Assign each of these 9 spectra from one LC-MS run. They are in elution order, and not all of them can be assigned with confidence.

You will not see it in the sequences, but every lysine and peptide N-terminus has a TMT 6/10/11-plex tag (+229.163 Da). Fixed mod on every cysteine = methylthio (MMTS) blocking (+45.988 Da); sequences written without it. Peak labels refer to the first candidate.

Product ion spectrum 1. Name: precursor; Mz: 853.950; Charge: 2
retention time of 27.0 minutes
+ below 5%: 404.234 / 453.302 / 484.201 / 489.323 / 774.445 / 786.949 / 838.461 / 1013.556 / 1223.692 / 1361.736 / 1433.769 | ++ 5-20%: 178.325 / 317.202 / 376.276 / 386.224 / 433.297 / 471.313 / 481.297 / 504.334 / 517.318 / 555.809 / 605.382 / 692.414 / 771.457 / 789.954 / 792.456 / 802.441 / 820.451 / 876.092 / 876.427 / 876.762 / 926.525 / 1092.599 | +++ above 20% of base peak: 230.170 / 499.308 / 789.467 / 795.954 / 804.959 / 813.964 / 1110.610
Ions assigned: 376.276 [y1], 433.297 [y2], 504.334 [y3], 605.382 [y4], 692.414 [y5], 789.467 [y6], 926.525 [y7], 1013.556 [y8], 1110.610 [y9], 555.809 [y9^2+], 1223.692 [y10], 317.202 [b1], 484.201 [b2], 771.457 [y6-18], 1092.599 [y9-18], 386.224 [b2-98], 499.308 [b3-98], 820.451 [b6-98], 804.959 [prec-98^2+], 230.170 [cleaved tag]
Top hit: SS(+79.97)IPSHPSTAGK (95%)

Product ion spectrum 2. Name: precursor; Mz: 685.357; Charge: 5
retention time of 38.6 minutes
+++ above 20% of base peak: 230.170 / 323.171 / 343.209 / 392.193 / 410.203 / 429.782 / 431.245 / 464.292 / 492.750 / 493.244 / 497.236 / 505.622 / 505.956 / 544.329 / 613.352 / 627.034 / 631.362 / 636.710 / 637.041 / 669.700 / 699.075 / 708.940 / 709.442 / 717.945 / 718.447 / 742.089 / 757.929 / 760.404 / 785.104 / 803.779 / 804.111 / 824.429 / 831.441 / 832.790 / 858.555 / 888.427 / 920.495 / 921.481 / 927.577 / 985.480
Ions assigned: 343.209 [y3], 888.427 [y8], 985.480 [y9], 493.244 [y9^2+], 858.555 [b3], 429.782 [b3^2+], 824.429 [y8-64], 921.481 [y9-64], 927.577 [b4-98], 464.292 [b4-98^2+], 717.945 [b9-98^2+], 757.929 [b9-18^2+], 323.171 [internal-PPQ], 410.203 [internal-PPQS], 497.236 [internal-PPSSQ], 230.170 [cleaved tag], 718.447 [b9-98^2+ M+1]
Top hit: RKDS(+79.97)PPLVTPPQSPPSSQPPAM(+15.99)TQ(+0.98)APR (60%) / something else (40%)

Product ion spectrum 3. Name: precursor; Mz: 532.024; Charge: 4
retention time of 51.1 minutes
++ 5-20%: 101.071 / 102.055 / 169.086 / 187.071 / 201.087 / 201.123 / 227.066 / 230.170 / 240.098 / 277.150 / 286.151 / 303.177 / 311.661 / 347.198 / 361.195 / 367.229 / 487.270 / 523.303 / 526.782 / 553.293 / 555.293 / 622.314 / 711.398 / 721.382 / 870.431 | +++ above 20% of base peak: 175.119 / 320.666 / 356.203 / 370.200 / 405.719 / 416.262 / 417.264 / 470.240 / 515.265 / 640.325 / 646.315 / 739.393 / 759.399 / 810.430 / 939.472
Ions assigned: 175.119 [y1], 303.177 [y2], 416.262 [y3], 646.315 [y5], 759.399 [y6], 367.229 [b1], 553.293 [b3], 277.150 [b3^2+], 640.325 [b4], 320.666 [b4^2+], 739.393 [b5], 370.200 [b5^2+], 810.430 [b6], 405.719 [b6^2+], 939.472 [b7], 470.240 [b7^2+], 526.782 [b8^2+], 555.293 [b9^2+], 286.151 [y2-17], 870.431 [y7-17], 622.314 [b4-18], 311.661 [b4-18^2+], 721.382 [b5-18], 361.195 [b5-18^2+], 711.398 [a5], 187.071 [internal-AD], 201.087 [internal-AE], 101.071 [Imm-Q], 102.055 [Imm-E], 230.170 [cleaved tag]
Top hit: HADSVAELGEQIDN(+0.98)LQR (99%)

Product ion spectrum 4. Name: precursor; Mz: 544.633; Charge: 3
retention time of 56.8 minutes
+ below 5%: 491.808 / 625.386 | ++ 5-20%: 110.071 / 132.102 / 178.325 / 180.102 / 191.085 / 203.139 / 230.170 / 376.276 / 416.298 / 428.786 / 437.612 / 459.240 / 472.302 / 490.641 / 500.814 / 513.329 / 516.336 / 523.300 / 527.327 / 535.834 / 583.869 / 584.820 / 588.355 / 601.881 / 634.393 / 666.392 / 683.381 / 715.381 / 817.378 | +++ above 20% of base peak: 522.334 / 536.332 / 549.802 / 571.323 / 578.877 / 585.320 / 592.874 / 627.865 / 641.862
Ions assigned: 132.102 [y1], 203.139 [y2], 549.802 [b6^2+], 585.320 [b7^2+], 641.862 [b8^2+], 715.381 [b9^2+], 428.786 [b4-98^2+], 472.302 [b5-98^2+], 500.814 [b6-98^2+], 536.332 [b7-98^2+], 592.874 [b8-98^2+], 666.392 [b9-98^2+], 523.300 [prec-64^3+], 230.170 [cleaved tag]
Top hit: KISS(+79.97)SGALM(+15.99)AL (50%) / KIS(+79.97)SSGALM(+15.99)AL (45%)
Positional isomers that this scan does not fully resolve.

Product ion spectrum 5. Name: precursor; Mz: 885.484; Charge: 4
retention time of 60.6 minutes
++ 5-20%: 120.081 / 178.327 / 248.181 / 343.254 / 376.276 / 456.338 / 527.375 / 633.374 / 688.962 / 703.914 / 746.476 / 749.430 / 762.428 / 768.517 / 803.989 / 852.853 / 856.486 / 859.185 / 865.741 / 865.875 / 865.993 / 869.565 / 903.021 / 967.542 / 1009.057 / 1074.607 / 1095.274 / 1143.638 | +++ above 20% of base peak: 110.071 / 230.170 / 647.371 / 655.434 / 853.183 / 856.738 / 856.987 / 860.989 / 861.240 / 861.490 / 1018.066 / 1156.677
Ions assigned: 376.276 [y1], 688.962 [y6^2+], 746.476 [y7^2+], 803.989 [y8^2+], 343.254 [b1], 456.338 [b2], 527.375 [b3], 655.434 [b4], 768.517 [b5], 869.565 [b6], 1156.677 [b9], 647.371 [b10^2+], 703.914 [b11^2+], 903.021 [y10-98^2+], 967.542 [y11-98^2+], 1018.066 [y12-98^2+], 1074.607 [y13-98^2+], 860.989 [prec-98^4+], 110.071 [Imm-H], 230.170 [cleaved tag], 861.240 [prec-98^4+ M+1], 861.490 [prec-98^4+ M+2]
Top hit: ILAQITGTEHLTES(+79.97)EN(+0.98)DNTKKAK (90%)

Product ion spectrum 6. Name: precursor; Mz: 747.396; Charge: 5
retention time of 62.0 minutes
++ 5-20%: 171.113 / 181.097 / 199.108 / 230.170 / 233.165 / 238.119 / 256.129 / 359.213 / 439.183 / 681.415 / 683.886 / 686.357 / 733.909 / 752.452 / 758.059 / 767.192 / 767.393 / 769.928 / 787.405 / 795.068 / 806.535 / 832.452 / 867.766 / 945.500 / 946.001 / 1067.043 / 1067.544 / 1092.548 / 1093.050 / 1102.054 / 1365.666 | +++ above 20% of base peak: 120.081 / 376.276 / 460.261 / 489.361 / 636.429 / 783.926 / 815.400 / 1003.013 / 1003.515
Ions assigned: 376.276 [y1], 489.361 [y2], 636.429 [y3], 806.535 [y5], 1092.548 [b16-18^2+], 171.113 [internal-GI], 181.097 [internal-TP-18], 199.108 [internal-TP], 238.119 [internal-PTG-18], 256.129 [internal-PTG], 439.183 [internal-PPED], 681.415 [internal-EPPK], 752.452 [internal-PPKEA], 120.081 [Imm-F], 230.170 [cleaved tag], 1093.050 [b16-18^2+ M+1]
Top hit: Q(-17.03)TPEEPPKEAPPEDQSPTAEEPTGIFLK (20%) / QTPEEPPKEAPPEDQ(-17.03)SPTAEEPTGIFLK (15%) / something else (65%)
Positional isomers that this scan does not fully resolve.

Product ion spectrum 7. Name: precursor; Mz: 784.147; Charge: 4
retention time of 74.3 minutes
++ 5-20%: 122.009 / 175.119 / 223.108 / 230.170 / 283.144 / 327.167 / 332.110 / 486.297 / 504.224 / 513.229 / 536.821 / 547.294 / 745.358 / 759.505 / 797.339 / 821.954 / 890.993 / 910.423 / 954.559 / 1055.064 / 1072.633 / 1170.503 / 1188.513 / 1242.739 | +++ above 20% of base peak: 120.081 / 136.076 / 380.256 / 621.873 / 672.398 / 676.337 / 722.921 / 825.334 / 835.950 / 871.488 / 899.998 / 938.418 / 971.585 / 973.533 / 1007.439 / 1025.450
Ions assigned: 175.119 [y1], 759.505 [y4], 380.256 [y4^2+], 971.585 [y6], 486.297 [y6^2+], 1072.633 [y7], 536.821 [y7^2+], 1242.739 [y9], 621.873 [y9^2+], 672.398 [y10^2+], 722.921 [y11^2+], 821.954 [y13^2+], 871.488 [y14^2+], 899.998 [y15^2+], 973.533 [y16^2+], 1055.064 [y17^2+], 547.294 [b3], 676.337 [b4], 825.334 [b5], 938.418 [b6], 1025.450 [b7], 1188.513 [b8], 954.559 [y6-17], 890.993 [y15-18^2+], 1007.439 [b7-18], 1170.503 [b8-18], 797.339 [a5], 910.423 [a6], 120.081 [Imm-F], 136.076 [Imm-Y], 230.170 [cleaved tag]
Top hit: STEECLSYFGVS(-18.01)ETTGLTPDQVKR (75%) / STEECLSYFGVSE(-18.01)TTGLTPDQVKR (10%)
Positional isomers that this scan does not fully resolve.

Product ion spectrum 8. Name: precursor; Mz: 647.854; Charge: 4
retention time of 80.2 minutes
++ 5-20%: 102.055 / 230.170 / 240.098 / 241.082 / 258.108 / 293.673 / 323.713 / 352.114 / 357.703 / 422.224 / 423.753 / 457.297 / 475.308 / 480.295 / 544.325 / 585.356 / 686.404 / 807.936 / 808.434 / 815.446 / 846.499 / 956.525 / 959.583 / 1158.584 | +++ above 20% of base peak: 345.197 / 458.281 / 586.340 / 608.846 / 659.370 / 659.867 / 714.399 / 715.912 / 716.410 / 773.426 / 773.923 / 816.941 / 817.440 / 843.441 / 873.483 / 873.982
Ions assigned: 323.713 [y4^2+], 846.499 [y6], 423.753 [y6^2+], 959.583 [y7], 480.295 [y7^2+], 544.325 [y8^2+], 608.846 [y9^2+], 659.370 [y10^2+], 715.912 [y11^2+], 773.426 [y12^2+], 816.941 [y13^2+], 873.483 [y14^2+], 345.197 [b1], 458.281 [b2], 586.340 [b3], 714.399 [b4], 843.441 [b5], 956.525 [b6], 1158.584 [b8], 807.936 [y13-18^2+], 808.434 [y13-17^2+], 686.404 [a4], 815.446 [a5], 240.098 [internal-QE-18], 258.108 [internal-QE], 102.055 [Imm-E], 230.170 [cleaved tag], 659.867 [y10^2+ M+1], 716.410 [y11^2+ M+1], 773.923 [y12^2+ M+1], 817.440 [y13^2+ M+1], 873.982 [y14^2+ M+1]
Top hit: N(+0.98)LQQEISDLTEQIAEGGKR (98%)

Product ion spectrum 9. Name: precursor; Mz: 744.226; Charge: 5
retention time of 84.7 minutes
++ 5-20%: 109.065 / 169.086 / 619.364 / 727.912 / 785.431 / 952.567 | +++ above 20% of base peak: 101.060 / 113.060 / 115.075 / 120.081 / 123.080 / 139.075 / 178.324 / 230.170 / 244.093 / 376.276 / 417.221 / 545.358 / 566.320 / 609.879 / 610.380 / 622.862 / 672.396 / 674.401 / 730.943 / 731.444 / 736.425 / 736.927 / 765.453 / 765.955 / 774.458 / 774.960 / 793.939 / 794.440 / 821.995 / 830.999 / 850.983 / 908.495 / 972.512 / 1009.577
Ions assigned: 376.276 [y1], 566.320 [y7^2+], 622.862 [y8^2+], 672.396 [y9^2+], 736.425 [y10^2+], 793.939 [y11^2+], 972.512 [y14^2+], 619.364 [b3], 545.358 [b5^2+], 609.879 [b6^2+], 674.401 [b7^2+], 730.943 [b8^2+], 774.458 [b9^2+], 830.999 [b10^2+], 1009.577 [b13^2+], 727.912 [y10-17^2+], 785.431 [y11-17^2+], 765.453 [b9-18^2+], 821.995 [b10-18^2+], 244.093 [internal-N(+0.98)Q], 120.081 [Imm-F], 230.170 [cleaved tag], 610.380 [b6^2+ M+1], 731.444 [b8^2+ M+1], 736.927 [y10^2+ M+1], 765.955 [b9-18^2+ M+1], 774.960 [b9^2+ M+1], 794.440 [y11^2+ M+1]
Top hit: ELFLKEEISLLEDLN(+0.98)QVIENRLENK (80%) / ELFLKEEISLLEDLNQ(+0.98)VIENRLENK (15%)
Positional isomers that this scan does not fully resolve.

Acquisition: The sample was prepared from Mus musculus. Conditions of this sample: strain: C57BL/6J; material: quadriceps muscle; extract: TiO2 phosphopeptide enrichment (acetyl-lysine flow-through); sex: male; mixed groups: young, aged, aged + Corylin, pooled reference. The digestion used trypsin. Recorded on Orbitrap Fusion Lumos.